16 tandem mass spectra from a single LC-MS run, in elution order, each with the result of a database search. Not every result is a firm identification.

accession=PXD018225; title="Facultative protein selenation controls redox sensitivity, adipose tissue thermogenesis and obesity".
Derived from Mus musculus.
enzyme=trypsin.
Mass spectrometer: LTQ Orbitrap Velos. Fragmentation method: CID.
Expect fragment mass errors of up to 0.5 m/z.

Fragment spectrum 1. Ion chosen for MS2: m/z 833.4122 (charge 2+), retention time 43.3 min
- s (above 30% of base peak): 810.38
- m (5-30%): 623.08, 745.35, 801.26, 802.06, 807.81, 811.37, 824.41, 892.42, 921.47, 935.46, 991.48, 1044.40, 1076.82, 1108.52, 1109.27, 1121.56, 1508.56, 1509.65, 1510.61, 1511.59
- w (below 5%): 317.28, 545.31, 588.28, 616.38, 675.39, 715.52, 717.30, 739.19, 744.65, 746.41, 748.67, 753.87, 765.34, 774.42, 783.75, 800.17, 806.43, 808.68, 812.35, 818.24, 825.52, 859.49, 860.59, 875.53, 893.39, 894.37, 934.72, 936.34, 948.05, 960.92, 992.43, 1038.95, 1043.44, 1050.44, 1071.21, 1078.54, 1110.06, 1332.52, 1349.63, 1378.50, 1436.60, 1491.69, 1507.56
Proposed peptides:
  [TMT6plex]-SC[Nethylmaleimide]AEFVSGS[Formyl]QLR, probability 85%
  anything else, probability 15%
Mods: a TMT 6/10/11-plex tag on the N-terminus, N-ethylmaleimide on C2 and formylation on S9
Formula: C68[13C]4H113N18[15N]O24S
Mass error: +4.0 ppm
Intensity explained: 24%
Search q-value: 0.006
Protein match: ATP synthase peripheral stalk subunit d, mitochondrial (Atp5pd, Q9DCX2)
Order not fixed by the main ion series: G8-Q10
Peak labels: 991.48 b6+; 824.41 precursor-H2O++; 892.42 b5+; 921.47 y8+; 745.35 b4+; 1121.56 y10+; 1349.63 y11+; 675.39 y6+; 1378.50 b10+; 774.42 y7+; 1491.69 b11+; 746.41 b4+ M+1; 717.30 a4+; 1078.54 b7+; 616.38 b3+; 893.39 b5+ M+1; 545.31 b2+; 1332.52 y11-NH3+; 992.43 b6+ M+1; 317.28 b1+

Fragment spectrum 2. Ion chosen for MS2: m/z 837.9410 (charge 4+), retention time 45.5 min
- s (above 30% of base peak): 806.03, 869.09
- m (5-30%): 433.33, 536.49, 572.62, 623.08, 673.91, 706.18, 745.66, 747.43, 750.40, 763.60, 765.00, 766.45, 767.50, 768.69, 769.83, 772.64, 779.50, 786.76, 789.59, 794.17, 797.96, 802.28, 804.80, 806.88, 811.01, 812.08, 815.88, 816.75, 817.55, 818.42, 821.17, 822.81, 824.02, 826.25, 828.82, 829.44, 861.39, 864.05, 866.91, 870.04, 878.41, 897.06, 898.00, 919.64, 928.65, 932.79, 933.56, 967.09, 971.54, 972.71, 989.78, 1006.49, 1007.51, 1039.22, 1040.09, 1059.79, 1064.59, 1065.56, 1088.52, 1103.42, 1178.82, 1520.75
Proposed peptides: no confident match

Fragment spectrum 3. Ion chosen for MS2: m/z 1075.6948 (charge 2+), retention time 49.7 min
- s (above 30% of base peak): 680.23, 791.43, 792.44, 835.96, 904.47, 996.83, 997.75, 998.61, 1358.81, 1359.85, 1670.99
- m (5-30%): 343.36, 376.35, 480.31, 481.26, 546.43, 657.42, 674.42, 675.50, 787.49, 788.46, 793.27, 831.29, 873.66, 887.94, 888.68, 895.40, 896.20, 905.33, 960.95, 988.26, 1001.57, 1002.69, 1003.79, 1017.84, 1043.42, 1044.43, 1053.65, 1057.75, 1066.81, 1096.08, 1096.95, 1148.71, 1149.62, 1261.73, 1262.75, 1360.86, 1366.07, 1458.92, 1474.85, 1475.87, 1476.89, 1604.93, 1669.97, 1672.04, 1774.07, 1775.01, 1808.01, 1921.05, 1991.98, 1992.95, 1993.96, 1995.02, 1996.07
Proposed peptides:
  [TMT6plex]-IHPVDK[TMT6plex]LTIQGLK[TMT6plex] with an M+1 precursor, probability 60%
  [TMT6plex]-IHPVDK[TMT6plex]LTIQ[Deamidated]GLK[TMT6plex], probability 35%
Protein match: Aconitate hydratase, mitochondrial (Aco2, Q99KI0)
Peak labels (top candidate): 904.47 y12++; 791.43 b5+; 835.96 y11++; 1358.81 y8+; 792.44 b5+ M+1; 680.23 y8++; 480.31 b2+; 1669.97 y11+; 546.43 y3+; 376.35 y1+; 674.42 y4+; 888.68 y6+; 787.49 y5+; 831.29 b11++; 1001.57 y7+; 657.42 y4-NH3+; 1261.73 b7+; 1262.75 b7+ M+1; 1002.69 y7+ M+1; 343.36 b1+; 788.46 y5+ M+1; 1148.71 b6+; 1458.92 b9-NH3+; 1774.07 b12+; 675.50 y4+ M+1; 1149.62 b6+ M+1

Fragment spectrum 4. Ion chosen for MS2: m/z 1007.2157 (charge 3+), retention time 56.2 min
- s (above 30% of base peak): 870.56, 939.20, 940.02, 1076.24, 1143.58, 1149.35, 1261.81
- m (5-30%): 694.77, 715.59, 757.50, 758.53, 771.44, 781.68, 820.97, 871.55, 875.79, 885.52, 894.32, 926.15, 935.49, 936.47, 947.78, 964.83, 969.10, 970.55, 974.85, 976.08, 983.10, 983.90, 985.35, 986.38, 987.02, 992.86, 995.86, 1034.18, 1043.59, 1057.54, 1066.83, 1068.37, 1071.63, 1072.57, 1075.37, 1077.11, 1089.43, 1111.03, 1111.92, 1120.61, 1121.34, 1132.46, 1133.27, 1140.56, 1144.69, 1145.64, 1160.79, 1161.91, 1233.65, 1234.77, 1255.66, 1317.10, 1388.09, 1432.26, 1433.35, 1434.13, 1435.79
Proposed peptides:
  [TMT6plex]-RIPGAGPGPGSGPGPTYQSADLGPTLLTR, probability 80%
  anything else, probability 20%
Peak labels: 1143.58 y11+; 870.56 y8+; 939.20 b18++; 1144.69 y11+ M+1; 871.55 y8+ M+1; 1160.79 b23++; 757.50 y7+; 935.49 b8+; 894.32 y17++; 781.68 b6+; 1233.65 b12+; 936.47 b8+ M+1; 758.53 y7+ M+1

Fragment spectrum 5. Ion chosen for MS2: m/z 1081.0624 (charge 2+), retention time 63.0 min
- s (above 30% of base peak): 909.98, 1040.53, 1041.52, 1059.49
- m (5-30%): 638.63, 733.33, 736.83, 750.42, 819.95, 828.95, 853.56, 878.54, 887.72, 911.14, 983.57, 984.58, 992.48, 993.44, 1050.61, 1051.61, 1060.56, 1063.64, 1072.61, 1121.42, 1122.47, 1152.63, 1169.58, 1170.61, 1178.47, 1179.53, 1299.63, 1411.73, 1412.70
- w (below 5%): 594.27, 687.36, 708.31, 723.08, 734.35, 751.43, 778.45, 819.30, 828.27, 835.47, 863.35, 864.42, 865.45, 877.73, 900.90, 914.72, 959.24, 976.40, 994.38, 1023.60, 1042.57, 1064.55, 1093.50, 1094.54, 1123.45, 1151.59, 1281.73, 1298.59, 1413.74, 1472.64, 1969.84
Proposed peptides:
  C[Nethylmaleimide]DLHRLEEGPPVTTVLTR, probability 99%
Mods: N-ethylmaleimide on C1
Formula: C93H153N27O30S
Mass error: +4.9 ppm
Intensity explained: 48%
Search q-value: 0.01
Protein match: Pyruvate dehydrogenase E1 component subunit alpha, somatic form, mitochondrial (Pdha1, P35486)
Order not fixed by the main ion series: C1-D2, L3-H4, P10-V12, T13-R18
Peak labels: 909.98 y16++; 1040.53 y10+; 1121.42 b8+; 1169.58 y11+; 992.48 b7+; 736.83 b12++; 993.44 b7+ M+1; 983.57 y9+; 1411.73 y13+; 750.42 b5+; 1152.63 y11-NH3+; 1178.47 b9+; 733.33 b5-NH3+; 1969.84 b17-NH3+; 1298.59 y12+; 594.27 b4+; 751.43 b5+ M+1; 1151.59 y11-H2O+; 1093.50 a8+; 835.47 a6+; 863.35 b6+; 734.35 b5-NH3+ M+1; 1023.60 y10-NH3+; 1281.73 y12-NH3+

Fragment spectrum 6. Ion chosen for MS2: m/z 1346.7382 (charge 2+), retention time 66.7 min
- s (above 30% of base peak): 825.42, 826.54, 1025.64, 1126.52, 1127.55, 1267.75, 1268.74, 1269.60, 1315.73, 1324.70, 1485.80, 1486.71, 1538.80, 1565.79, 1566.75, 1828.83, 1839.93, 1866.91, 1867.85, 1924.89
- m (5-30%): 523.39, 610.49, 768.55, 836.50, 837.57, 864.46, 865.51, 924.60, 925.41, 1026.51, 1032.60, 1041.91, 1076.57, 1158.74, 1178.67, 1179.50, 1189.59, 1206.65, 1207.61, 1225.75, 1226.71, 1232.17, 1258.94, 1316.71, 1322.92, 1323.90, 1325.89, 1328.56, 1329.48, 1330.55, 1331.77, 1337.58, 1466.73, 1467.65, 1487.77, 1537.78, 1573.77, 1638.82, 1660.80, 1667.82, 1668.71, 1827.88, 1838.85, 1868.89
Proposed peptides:
  [TMT6plex]-FRPSFPASSPYVTTVGGTSFK[TMT6plex] with an M+1 precursor, probability 99%
Mods: a TMT 6/10/11-plex tag on the N-terminus and a TMT 6/10/11-plex tag on K21
Formula: C120[13C]8H193N27[15N]2O34
Intensity explained: 41%
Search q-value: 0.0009
Order not fixed by the main ion series: F1-F5, P6-A7, P10-Y11, G17-T18, F20-K21
Peak labels: 825.42 y6+; 1126.52 y9+; 826.54 y6+ M+1; 1485.80 y12+; 1025.64 y8+; 1866.91 b15+; 1127.55 y9+ M+1; 1565.79 b12+; 924.60 y7+; 610.49 y3+; 1207.61 y10-H2O+; 1206.65 b9+; 1827.88 y16+; 925.41 y7+ M+1; 1189.59 b9-NH3+; 1225.75 y10+; 1537.78 a12+; 1026.51 y8+ M+1; 768.55 y5+; 1466.73 b11+; 836.50 a5+; 1032.60 b7+; 1178.67 a9+; 523.39 y2+; 1226.71 y10+ M+1; 864.46 b5+; 1638.82 a13+

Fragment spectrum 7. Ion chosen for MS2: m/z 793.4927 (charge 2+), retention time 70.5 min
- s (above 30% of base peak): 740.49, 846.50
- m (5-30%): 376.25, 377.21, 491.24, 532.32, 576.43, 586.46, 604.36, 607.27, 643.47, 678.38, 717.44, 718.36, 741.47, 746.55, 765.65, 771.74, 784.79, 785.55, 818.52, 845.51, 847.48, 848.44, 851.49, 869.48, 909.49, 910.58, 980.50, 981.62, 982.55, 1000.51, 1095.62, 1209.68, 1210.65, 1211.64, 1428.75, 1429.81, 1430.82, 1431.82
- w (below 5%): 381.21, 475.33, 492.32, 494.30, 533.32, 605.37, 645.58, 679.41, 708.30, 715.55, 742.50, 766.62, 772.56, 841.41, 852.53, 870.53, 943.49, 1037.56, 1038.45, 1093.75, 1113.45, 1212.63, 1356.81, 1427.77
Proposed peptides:
  [TMT6plex]-FNIIQ[Deamidated]PGPIK[TMT6plex], probability 99%
Mods: a TMT 6/10/11-plex tag on the N-terminus, deamidation on Q5 and a TMT 6/10/11-plex tag on K10
Formula: C70[13C]8H126N14[15N]2O18
Mass error: +4.0 ppm
Intensity explained: 68%
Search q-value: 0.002
Protein match: 2,4-dienoyl-CoA reductase [(3E)-enoyl-CoA-producing], mitochondrial (Decr1, Q9CQ62)
Order not fixed by the main ion series: P8-I9
Peak labels: 740.49 y5+; 846.50 b5+; 717.44 b4+; 604.36 b3+; 982.55 y7+; 741.47 y5+ M+1; 784.79 precursor-H2O++; 376.25 y1+; 851.49 y6-H2O+; 847.48 b5+ M+1; 491.24 b2+; 869.48 y6+; 1210.65 b9+; 586.46 y3+; 576.43 a3+; 1209.68 y9+; 643.47 y4+; 377.21 b1+; 718.36 b4+ M+1; 1095.62 y8+; 1000.51 b7+; 1211.64 b9+ M+1; 943.49 b6+; 492.32 b2+ M+1; 870.53 y6+ M+1

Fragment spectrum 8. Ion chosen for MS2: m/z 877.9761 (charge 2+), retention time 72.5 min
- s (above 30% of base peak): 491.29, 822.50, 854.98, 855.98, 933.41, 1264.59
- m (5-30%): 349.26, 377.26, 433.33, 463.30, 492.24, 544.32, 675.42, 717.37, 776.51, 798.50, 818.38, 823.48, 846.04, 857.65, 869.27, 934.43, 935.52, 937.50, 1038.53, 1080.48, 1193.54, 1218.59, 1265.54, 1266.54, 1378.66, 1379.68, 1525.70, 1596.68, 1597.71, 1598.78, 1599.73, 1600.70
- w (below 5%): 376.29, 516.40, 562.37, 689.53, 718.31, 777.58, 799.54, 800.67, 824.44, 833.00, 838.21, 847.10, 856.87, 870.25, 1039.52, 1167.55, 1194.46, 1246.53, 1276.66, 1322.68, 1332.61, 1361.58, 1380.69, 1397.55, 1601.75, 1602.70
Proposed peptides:
  [TMT6plex]-FNPETDFLT[Formyl]GK[TMT6plex], probability 90%
Mods: a TMT 6/10/11-plex tag on the N-terminus, formylation on T9 and a TMT 6/10/11-plex tag on K11
Formula: C75[13C]8H125N15[15N]2O24
Mass error: +4.8 ppm
Intensity explained: 58%
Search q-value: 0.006
Protein match: Aconitate hydratase, mitochondrial (Aco2, Q99KI0)
Order not fixed by the main ion series: none
Peak labels: 1264.59 y9+; 933.41 b6+; 822.50 y5+; 491.29 b2+; 1378.66 y10+; 1038.53 y7+; 377.26 b1+; 1265.54 y9+ M+1; 869.27 precursor-H2O++; 1193.54 b8+; 934.43 b6+ M+1; 717.37 b4+; 544.32 y3-H2O+; 823.48 y5+ M+1; 1080.48 b7+; 937.50 y6+; 1379.68 b10+; 675.42 y4+; 492.24 b2+ M+1; 433.33 y2+; 463.30 a2+; 349.26 a1+; 818.38 b5+; 1039.52 y7+ M+1; 562.37 y3+; 1380.69 b10+ M+1; 1167.55 y8+; 376.29 y1+; 1194.46 b8+ M+1; 1246.53 y9-H2O+; 718.31 b4+ M+1; 1322.68 b9+

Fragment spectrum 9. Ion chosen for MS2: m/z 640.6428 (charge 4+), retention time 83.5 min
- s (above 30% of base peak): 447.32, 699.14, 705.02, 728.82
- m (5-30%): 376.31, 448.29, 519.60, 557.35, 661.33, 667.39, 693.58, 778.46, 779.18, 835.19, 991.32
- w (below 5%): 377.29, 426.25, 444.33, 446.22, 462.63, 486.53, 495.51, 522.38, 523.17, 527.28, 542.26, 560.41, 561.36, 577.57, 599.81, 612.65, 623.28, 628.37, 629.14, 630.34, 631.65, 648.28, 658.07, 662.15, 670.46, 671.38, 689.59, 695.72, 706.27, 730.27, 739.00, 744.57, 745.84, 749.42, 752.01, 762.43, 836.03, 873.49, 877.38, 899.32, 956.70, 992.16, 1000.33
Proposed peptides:
  [TMT6plex]-AAVDTK[TMT6plex]LEVAVLQDSIAK[TMT6plex] with an M+1 precursor, probability 99%
Mods: a TMT 6/10/11-plex tag on the N-terminus, a TMT 6/10/11-plex tag on K6 and a TMT 6/10/11-plex tag on K18
Formula: C106[13C]12H203N24[15N]3O34
Intensity explained: 33%
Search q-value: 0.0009
Protein match: Proline dehydrogenase 1, mitochondrial (Prodh, Q9WU79)
Order not fixed by the main ion series: A1-V9, D14-S15
Peak labels: 447.32 y2+; 728.82 b10++; 991.32 b15-H2O++; 835.19 b12++; 778.46 b11++; 448.29 y2+ M+1; 376.31 y1+; 693.58 b9++; 1000.33 b15++; 560.41 y3+; 899.32 b13++; 873.49 y6-NH3+; 377.29 y1+ M+1

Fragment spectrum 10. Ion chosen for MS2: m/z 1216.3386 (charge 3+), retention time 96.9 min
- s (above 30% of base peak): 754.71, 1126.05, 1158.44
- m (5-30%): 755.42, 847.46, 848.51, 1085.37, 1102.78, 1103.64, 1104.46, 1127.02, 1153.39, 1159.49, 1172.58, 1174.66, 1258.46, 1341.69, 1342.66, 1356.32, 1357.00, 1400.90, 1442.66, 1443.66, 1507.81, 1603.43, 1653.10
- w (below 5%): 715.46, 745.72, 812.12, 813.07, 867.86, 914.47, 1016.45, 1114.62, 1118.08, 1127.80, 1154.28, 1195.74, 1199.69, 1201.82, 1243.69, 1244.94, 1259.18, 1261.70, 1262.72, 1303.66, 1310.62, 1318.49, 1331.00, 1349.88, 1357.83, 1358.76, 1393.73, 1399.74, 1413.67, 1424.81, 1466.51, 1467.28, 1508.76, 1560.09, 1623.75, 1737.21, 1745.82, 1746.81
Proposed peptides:
  [TMT6plex]-IVSGEAQTVQVTPENLQDFVGK[TMT6plex]PVFTVER with an M+1 precursor, probability 35%
  [TMT6plex]-IVSGEAQTVQ[Deamidated]VTPENLQDFVGK[TMT6plex]PVFTVER, probability 20%
  [TMT6plex]-IVSGEAQTVQVTPENLQ[Deamidated]DFVGK[TMT6plex]PVFTVER, probability 20%
  [TMT6plex]-IVSGEAQTVQVTPEN[Deamidated]LQDFVGK[TMT6plex]PVFTVER, probability 10%
  anything else, probability 15%
Protein match: Lon protease homolog, mitochondrial (Lonp1, Q8CGK3)
Peak labels (top candidate): 754.71 y11++; 1102.78 y17++; 847.46 y7+; 1341.69 b11+; 1442.66 b12+; 1507.81 y11+; 715.46 b5+; 914.47 b7+; 1243.69 y9-H2O+; 1114.62 b9+; 1508.76 y11+ M+1; 1261.70 y9+; 1424.81 b12-H2O+; 1262.72 y9+ M+1

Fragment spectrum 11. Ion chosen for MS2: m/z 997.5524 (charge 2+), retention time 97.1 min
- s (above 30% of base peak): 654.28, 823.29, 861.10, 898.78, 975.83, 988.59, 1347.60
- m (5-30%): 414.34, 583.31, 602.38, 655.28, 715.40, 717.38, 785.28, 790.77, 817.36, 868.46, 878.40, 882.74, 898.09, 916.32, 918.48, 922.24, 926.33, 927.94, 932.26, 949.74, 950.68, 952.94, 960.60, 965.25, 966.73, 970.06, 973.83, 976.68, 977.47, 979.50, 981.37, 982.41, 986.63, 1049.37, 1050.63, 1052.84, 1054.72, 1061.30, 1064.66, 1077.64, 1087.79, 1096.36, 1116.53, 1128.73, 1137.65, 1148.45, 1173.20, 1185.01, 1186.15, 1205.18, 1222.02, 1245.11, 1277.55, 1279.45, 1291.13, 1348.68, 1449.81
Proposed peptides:
  [TMT6plex]-ALMGLYN[Deamidated]GQVLC[Nethylmaleimide]K[TMT6plex], probability 95%
Mods: a TMT 6/10/11-plex tag on the N-terminus, deamidation on N7, N-ethylmaleimide on C12 and a TMT 6/10/11-plex tag on K13
Formula: C84[13C]8H150N18[15N]2O24S2
Mass error: +6.0 ppm
Intensity explained: 17%
Protein match: Trifunctional enzyme subunit alpha, mitochondrial (Hadha, Q8BMS1)
Order not fixed by the main ion series: A1-L2, N7-G8, Q9-V10, L11-K13
Peak labels: 988.59 precursor-H2O++; 715.40 b5+; 878.40 b6+; 1277.55 b10+; 1116.53 y7+; 414.34 b2+; 1279.45 y8+; 602.38 b4+; 1449.81 y10+; 717.38 y3+; 1050.63 b8+

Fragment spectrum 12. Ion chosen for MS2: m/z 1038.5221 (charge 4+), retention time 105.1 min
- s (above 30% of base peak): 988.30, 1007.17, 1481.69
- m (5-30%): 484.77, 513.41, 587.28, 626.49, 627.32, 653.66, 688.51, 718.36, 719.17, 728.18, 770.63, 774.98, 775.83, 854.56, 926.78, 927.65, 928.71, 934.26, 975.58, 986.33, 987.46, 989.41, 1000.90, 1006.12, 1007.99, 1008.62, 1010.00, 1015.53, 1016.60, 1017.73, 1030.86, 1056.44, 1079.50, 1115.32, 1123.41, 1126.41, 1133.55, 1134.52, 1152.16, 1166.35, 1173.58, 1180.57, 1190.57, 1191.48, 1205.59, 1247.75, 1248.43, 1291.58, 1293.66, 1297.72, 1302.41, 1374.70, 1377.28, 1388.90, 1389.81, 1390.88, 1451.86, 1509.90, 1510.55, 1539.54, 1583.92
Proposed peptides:
  [TMT6plex]-GLLSQNGSFGPSPVSGGEC[Nethylmaleimide]S[Phospho]PPLPAEPPGRPLSATLSR, probability 75%
  [TMT6plex]-GLLSQNGSFGPSPVS[Phospho]GGEC[Nethylmaleimide]SPPLPAEPPGRPLSATLSR, probability 5%
  anything else, probability 20%
Peak labels (top candidate): 1007.17 y29+++; 1481.69 y28++; 988.30 y28+++; 1133.55 b9+; 1291.58 y24++ or y25-H3PO4++; 986.33 b8+; 774.98 y15++; 1509.90 y29++; 626.49 y12++; 928.71 y18++; 926.78 y26+++; 1126.41 y20++; 1190.57 b10+ or y21++; 1247.75 y23++; 1377.28 b25-H2O++; 987.46 b8+ M+1; 1134.52 b9+ M+1; 1451.86 y14+; 1173.58 b10-NH3+; 513.41 b3+; 1374.70 b12+

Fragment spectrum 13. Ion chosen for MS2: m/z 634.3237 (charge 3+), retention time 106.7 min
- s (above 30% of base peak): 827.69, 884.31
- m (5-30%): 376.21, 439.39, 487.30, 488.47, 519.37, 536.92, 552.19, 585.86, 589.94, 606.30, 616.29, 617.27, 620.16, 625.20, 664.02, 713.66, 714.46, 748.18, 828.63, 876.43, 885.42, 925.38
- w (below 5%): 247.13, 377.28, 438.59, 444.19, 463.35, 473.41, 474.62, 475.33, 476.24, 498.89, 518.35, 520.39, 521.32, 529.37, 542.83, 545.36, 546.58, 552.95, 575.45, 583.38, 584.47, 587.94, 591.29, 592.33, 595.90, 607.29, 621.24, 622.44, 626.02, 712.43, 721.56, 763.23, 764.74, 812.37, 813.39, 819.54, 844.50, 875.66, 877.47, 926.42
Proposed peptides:
  [TMT6plex]-DAAFQNVLTHVC[Nethylmaleimide]LD with an M+1 precursor, probability 95%
Mods: a TMT 6/10/11-plex tag on the N-terminus and N-ethylmaleimide on C12
Formula: C81[13C]4H131N20[15N]O26S
Intensity explained: 52%
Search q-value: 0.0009
Protein match: Outer mitochondrial transmembrane helix translocase (Atad1, Q9D5T0)
Order not fixed by the main ion series: D1-A3, F4-N6, T9-V11
Peak labels: 827.69 b12++; 884.31 b13++; 713.66 b11++; 606.30 a4+; 488.47 b7++; 487.30 b3+; 616.29 b4-H2O+; 925.38 y7+; 617.27 b4-H2O+ M+1; 876.43 b6+; 247.13 y2+; 812.37 y6+; 877.47 b6+ M+1

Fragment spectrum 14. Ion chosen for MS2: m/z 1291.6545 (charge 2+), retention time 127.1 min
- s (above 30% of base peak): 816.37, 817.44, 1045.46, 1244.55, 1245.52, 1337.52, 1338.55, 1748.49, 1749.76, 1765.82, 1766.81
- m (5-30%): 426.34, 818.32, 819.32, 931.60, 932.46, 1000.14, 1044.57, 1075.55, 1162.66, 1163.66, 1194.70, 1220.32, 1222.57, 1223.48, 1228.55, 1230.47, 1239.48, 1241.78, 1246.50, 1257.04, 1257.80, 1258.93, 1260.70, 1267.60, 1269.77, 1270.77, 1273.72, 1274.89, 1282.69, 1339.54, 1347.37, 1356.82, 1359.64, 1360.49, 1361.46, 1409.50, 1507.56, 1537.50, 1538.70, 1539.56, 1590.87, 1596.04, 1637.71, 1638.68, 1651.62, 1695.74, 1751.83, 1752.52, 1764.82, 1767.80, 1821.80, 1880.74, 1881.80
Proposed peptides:
  [TMT6plex]-SSPSLDQ[Deamidated]MFDAEILGFSTPPGR, probability 70%
  [TMT6plex]-SSPSLDQMFDAEILGFSTPPGR with an M+1 precursor, probability 15%
Peak labels (top candidate): 1244.55 y12+; 816.37 b6+; 1766.81 y16+; 817.44 b6+ M+1; 1749.76 y16-NH3+; 1538.70 b12+; 1767.80 y16+ M+1; 819.32 y15++; 1651.62 b13+; 1044.57 y10+; 1638.68 y15+ M+1; 1764.82 b14+; 1637.71 y15+; 426.34 y4+; 1359.64 y13+; 1539.56 b12+ M+1; 818.32 y8+; 1282.69 precursor-H2O++; 1821.80 b15+; 1409.50 b11+; 1881.80 y17+; 931.60 y9+

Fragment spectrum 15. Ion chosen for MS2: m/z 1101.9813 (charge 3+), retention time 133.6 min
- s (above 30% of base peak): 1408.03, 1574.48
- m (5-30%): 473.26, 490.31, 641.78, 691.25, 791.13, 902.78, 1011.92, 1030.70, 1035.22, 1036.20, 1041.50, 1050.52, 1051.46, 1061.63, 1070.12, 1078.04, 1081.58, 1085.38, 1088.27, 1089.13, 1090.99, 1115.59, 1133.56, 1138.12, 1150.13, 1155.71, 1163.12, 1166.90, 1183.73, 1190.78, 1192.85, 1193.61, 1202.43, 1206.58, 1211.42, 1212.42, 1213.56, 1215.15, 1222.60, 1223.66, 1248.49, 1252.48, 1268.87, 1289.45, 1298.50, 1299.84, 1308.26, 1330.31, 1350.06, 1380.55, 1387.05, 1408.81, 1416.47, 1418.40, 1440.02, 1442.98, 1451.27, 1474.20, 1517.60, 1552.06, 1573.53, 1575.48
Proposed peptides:
  [TMT6plex]-Q[Deamidated]WK[TMT6plex]PALVVLTEK[TMT6plex]DLLIYDSMPR, probability 40%
  anything else, probability 60%
Peak labels: 1408.03 b18++; 1268.87 b16++; 1212.42 b15++; 490.31 y4+; 1011.92 y15++ or b20+++; 1451.27 b19++; 1041.50 b12++; 1155.71 b14++ or a6+; 1380.55 y20++; 1222.60 y10+; 1183.73 b6+; 473.26 y4-NH3+; 1223.66 y10+ M+1

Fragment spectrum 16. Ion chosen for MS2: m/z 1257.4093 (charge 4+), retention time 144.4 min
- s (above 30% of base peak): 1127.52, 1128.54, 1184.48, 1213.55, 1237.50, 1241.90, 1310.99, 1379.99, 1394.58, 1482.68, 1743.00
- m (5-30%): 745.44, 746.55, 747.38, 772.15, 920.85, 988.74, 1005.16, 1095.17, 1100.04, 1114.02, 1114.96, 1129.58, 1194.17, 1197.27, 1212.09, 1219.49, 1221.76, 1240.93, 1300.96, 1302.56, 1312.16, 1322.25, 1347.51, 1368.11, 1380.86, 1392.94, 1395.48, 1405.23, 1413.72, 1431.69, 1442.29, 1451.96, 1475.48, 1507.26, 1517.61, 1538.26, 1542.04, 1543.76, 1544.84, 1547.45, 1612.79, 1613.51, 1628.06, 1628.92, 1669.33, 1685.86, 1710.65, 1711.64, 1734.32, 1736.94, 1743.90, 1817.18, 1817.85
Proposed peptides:
  [TMT6plex]-GYYEQTGVGPLPVVLFN[Deamidated]GM[Oxidation]PFEK[TMT6plex]EQLDPDELETITMHK[TMT6plex], probability 50%
  [TMT6plex]-GYYEQTGVGPLPVVLFNGM[Oxidation]PFEK[TMT6plex]EQLDPDELETITMHK[TMT6plex] with an M+1 precursor, probability 15%
  anything else, probability 35%
Peak labels (top candidate): 1184.48 b9+; 1743.00 b27++; 1379.99 y19++; 1127.52 b8+; 1394.58 b11+; 1669.33 y24++; 1395.48 b11+ M+1; 1628.92 b25++; 745.44 y4+; 1817.18 y27++; 1612.79 y23++